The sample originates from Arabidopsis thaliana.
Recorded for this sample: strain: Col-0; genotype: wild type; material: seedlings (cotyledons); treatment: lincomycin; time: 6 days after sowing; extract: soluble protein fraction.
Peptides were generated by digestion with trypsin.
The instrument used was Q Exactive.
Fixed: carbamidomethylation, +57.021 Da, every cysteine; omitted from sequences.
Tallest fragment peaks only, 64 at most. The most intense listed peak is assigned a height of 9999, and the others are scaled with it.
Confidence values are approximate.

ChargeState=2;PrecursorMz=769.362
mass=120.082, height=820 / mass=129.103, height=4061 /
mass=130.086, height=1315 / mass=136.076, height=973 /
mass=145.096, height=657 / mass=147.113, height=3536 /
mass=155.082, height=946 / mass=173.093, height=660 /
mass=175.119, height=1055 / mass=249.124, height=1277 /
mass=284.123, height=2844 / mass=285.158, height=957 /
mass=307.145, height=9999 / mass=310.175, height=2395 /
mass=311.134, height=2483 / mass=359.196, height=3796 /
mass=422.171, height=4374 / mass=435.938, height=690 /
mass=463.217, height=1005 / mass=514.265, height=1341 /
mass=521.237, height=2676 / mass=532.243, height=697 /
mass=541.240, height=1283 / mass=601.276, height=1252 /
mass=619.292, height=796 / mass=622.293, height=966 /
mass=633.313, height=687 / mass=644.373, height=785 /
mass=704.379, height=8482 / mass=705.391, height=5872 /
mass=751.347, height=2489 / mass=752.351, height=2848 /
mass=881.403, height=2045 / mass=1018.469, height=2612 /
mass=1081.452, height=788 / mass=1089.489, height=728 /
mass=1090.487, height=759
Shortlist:
1. ATEFAHETHGFYK | 0.99
Modified residues: none | Theoretical neutral mass: 1536.6997 Da | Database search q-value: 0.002 | Order not fixed by the main ion series: A1-T2, E3-A5, E7-H9
Fragment matches: {"120.08": "imm. F", "129.10": "y1-H2O", "130.09": "y1-NH3", "136.08": "imm. Y", "145.10": "a2", "147.11": "y1", "155.08": "b2-H2O", "173.09": "b2", "284.12": "b3-H2O", "310.18": "y2", "514.27": "y4", "532.24": "b10-H2O++", "541.24": "b10++", "881.40": "y7", "1018.47": "y8", "1081.45": "b10"}